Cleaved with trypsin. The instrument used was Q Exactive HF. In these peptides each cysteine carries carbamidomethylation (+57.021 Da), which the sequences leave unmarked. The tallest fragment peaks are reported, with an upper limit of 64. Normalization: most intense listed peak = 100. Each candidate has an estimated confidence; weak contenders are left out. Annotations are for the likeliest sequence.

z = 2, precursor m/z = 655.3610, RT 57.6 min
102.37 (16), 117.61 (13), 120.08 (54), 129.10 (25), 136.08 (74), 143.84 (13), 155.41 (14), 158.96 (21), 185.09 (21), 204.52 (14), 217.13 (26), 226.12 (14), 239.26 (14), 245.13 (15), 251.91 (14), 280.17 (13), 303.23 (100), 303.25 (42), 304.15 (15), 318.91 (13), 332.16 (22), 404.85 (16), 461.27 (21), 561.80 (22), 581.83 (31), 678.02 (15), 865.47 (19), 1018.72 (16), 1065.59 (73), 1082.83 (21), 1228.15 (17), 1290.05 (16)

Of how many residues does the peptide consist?
It contains 11 residues.

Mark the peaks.
120.08 Imm-F; 129.10 y1-H2O; 136.08 Imm-Y; 185.09 int. PS; 217.13 a2; 245.13 b2; 332.16 b3; 461.27 y4; 581.83 y10^2; 865.47 y7; 1065.59 y9

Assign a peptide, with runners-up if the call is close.
FPSLYQLSLNK
Assignment confidence: 0.99

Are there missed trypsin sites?
Missed sites: 0.

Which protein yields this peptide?
NAD(P)H-quinone oxidoreductase chain 5 (ndhF, Q55429), residues 594 to 604.